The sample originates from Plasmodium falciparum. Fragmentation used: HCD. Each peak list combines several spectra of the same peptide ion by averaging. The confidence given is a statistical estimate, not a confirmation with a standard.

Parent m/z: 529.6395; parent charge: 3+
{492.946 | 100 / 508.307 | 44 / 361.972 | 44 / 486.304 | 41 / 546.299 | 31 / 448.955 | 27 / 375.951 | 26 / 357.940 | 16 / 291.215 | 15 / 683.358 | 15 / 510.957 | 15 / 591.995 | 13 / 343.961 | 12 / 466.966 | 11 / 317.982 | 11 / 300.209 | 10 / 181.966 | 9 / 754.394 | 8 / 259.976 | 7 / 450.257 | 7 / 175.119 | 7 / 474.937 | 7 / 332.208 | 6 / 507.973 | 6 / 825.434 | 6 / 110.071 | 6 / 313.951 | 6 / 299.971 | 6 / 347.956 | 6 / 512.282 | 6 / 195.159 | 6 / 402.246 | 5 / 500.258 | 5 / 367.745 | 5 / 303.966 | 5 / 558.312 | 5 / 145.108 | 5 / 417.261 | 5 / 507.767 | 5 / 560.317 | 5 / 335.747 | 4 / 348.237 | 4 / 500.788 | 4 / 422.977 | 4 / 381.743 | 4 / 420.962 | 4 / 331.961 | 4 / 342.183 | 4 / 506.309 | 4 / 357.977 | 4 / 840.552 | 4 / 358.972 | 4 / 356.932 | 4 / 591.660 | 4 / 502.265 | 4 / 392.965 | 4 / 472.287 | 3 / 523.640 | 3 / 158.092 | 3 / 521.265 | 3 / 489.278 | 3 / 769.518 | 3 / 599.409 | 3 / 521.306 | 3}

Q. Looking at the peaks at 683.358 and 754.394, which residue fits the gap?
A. The step is 71.036; alanine (A) has residue mass 71.037 and matches it.

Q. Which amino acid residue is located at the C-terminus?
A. R (arginine).

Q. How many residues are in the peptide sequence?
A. Peptide length = 12 residues.

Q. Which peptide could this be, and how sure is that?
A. [iTRAQ4plex]-K[iTRAQ4plex]VM[Oxidation]VAAHGNSLR - confident, 99%

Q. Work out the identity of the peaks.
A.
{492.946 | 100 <?> / 508.307 | 44 <precursor-CH4SO^3+> / 361.972 | 44 <?> / 486.304 | 41 <?> / 546.299 | 31 <y5> / 448.955 | 27 <?> / 375.951 | 26 <?> / 357.940 | 16 <?> / 291.215 | 15 <?> / 683.358 | 15 <y6> / 510.957 | 15 <?> / 591.995 | 13 <?> / 343.961 | 12 <?> / 466.966 | 11 <?> / 317.982 | 11 <?> / 300.209 | 10 <?> / 181.966 | 9 <?> / 754.394 | 8 <y7> / 259.976 | 7 <?> / 450.257 | 7 <?> / 175.119 | 7 <y1> / 474.937 | 7 <?> / 332.208 | 6 <b3^2+> / 507.973 | 6 <?> / 825.434 | 6 <y8> / 110.071 | 6 <immonium H> / 313.951 | 6 <?> / 299.971 | 6 <?> / 347.956 | 6 <?> / 512.282 | 6 <?> / 195.159 | 6 <?> / 402.246 | 5 <?> / 500.258 | 5 <?> / 367.745 | 5 <?> / 303.966 | 5 <?> / 558.312 | 5 <?> / 145.108 | 5 <tag ion> / 417.261 | 5 <b5^2+> / 507.767 | 5 <?> / 560.317 | 5 <?> / 335.747 | 4 <?> / 348.237 | 4 <?> / 500.788 | 4 <?> / 422.977 | 4 <?> / 381.743 | 4 <b4^2+> / 420.962 | 4 <?> / 331.961 | 4 <?> / 342.183 | 4 <y6^2+> / 506.309 | 4 <?> / 357.977 | 4 <?> / 840.552 | 4 <b6-CH4SO> / 358.972 | 4 <?> / 356.932 | 4 <?> / 591.660 | 4 <?> / 502.265 | 4 <?> / 392.965 | 4 <?> / 472.287 | 3 <?> / 523.640 | 3 <precursor-H2O^3+> / 158.092 | 3 <y1-NH3> / 521.265 | 3 <?> / 489.278 | 3 <y4> / 769.518 | 3 <b5-CH4SO> / 599.409 | 3 <b3-CH4SO> / 521.306 | 3 <b7^2+>}

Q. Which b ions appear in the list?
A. b3, b4, b5 and b7.

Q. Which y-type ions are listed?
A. y1, y4, y5, y6, y7 and y8.

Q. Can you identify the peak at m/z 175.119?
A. The identity of the m/z 175.119 peak is y1: the last residue (R), charge 1+.